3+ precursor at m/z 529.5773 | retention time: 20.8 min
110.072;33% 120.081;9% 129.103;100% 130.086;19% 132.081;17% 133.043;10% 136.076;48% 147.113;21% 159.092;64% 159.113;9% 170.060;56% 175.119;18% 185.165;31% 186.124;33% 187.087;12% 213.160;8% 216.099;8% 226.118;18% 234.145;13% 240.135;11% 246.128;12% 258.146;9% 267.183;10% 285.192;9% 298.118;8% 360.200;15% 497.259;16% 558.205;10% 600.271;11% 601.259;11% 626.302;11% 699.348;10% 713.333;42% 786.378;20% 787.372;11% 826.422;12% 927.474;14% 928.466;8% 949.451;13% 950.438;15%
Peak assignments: 110.072 (Imm-H), 159.092 (Imm-W), 175.119 (y1), 298.118 (b2-NH3), 360.200 (y3), 497.259 (y4), 626.302 (y5), 713.333 (y6), 826.422 (y7), 927.474 (y8)
Assignment: WQETDTLSEHGQR 0.99
Elemental formula: C66H99N21O25 | Error: -1.3 ppm | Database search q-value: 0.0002

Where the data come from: Material from Elysia crispata was analysed. The study characterises the protein composition of mucus secreted by the photosynthetic sea slug Elysia crispata. Mucus was collected from laboratory-reared adults as three pooled samples (seven animals each) to assess sampling reproducibility and annotate mucus protein functions. Sample conditions: material: mucus; time: adult. Proteolytic enzyme: trypsin. Acquired on Q Exactive with HCD.